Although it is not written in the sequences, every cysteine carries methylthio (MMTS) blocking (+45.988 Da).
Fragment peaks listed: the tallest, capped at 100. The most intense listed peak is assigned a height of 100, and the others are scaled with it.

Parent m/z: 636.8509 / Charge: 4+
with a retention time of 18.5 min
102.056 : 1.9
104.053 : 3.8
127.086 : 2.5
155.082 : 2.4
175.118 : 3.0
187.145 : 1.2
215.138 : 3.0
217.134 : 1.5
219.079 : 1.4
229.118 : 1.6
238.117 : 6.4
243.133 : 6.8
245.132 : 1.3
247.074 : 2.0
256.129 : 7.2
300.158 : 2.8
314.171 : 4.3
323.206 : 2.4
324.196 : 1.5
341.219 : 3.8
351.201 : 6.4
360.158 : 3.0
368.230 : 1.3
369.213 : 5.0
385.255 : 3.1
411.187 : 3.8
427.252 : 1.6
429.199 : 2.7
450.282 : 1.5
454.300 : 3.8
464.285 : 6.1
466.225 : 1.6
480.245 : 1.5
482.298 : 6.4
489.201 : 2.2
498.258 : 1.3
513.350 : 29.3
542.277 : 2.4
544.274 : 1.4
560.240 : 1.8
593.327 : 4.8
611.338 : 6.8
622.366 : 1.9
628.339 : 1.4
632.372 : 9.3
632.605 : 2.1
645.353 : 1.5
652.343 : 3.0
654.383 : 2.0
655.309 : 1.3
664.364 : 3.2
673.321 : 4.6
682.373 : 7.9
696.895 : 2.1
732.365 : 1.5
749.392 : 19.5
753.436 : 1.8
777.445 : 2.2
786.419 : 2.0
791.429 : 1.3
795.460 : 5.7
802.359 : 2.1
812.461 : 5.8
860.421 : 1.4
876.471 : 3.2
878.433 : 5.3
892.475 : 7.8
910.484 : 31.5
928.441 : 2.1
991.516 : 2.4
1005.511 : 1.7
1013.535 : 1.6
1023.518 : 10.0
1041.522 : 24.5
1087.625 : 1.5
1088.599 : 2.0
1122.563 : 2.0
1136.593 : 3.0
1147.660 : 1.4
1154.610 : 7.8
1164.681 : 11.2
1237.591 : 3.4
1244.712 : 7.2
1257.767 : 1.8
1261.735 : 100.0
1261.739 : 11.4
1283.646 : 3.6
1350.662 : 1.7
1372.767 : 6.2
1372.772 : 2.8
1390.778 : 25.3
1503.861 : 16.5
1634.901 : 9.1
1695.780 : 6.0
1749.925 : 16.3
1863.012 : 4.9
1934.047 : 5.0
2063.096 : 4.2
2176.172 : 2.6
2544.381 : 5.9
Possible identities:
1. GPTLLEALDMLEPPVRPSDKPLR (confidence 99%)
PTMs: none
Chemical formula: C113H190N30O34S
Monoisotopic mass: 2543.3781 Da
Mass error: -1.4 ppm
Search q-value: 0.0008
Observed mass: 2543.374 Da
Labelled peaks: 175.12: y1 +R | 385.26: y3 +PL | 513.35: y4 +K | 812.46: y7 +PSD | 1164.68: y10 +PVR | 1261.74: y11 +P | 1390.78: y12 +E | 1503.86: y13 +L | 1634.90: y14 +M | 1749.93: y15 +D | 1863.01: y16 +L | 1934.05: y17 +A | 645.35: y17+++ | 2063.10: y18 +E | 2176.17: y19 +L | 1088.60: y19++ | 155.08: b2 +GP | 256.13: b3 +T | 369.21: b4 +L | 482.30: b5 +L | 611.34: b6 +E | 682.37: b7 +A | 795.46: b8 +L | 910.48: b9 +D | 1041.52: b10 +M | 1154.61: b11 +L | 1283.65: b12 +E | 368.23: y3-NH3 | 1147.66: y10-NH3 | 1244.71: y11-NH3 | 622.37: y11-H2O++ | 1372.77: y12-H2O | 238.12: b3-H2O | 351.20: b4-H2O | 464.29: b5-H2O | 593.33: b6-H2O | 664.36: b7-H2O | 777.45: b8-H2O | 892.48: b9-H2O | 1023.52: b10-H2O | 1136.59: b11-H2O | 127.09: a2 | 341.22: a4 | 454.30: a5 | 654.38: a7 | 1013.54: a10 | 2544.38: p | 187.15: int. TL-CO | 215.14: int. TL | 217.13: int. ML-CO | 219.08: int. DM-CO | 229.12: int. LD | 243.13: int. LE | 245.13: int. ML | 247.07: int. DM | 314.17: int. LEA | 360.16: int. LDM | 427.25: int. LLEA | 429.20: int. EALD | 450.28: int. PPVR | 489.20: int. DMLE | 652.34: int. PVRPSD | 102.06: immonium E | 104.05: immonium M

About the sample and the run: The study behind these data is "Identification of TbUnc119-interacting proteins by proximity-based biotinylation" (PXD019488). The sample is from Trypanosoma brucei. Conditions of this sample: strain: procyclic form; material: cells; genotype: N-terminal BioID2 fusion of TbUnc119 (3HA-BioID2-TbUnc119), cumate-inducible; treatment: proximity biotinylation bait: TbUnc119; extract: streptavidin affinity-purified biotinylated proteins, on-bead trypsin digest. The proteins underwent trypsin digestion. Instrument = TripleTOF 5600.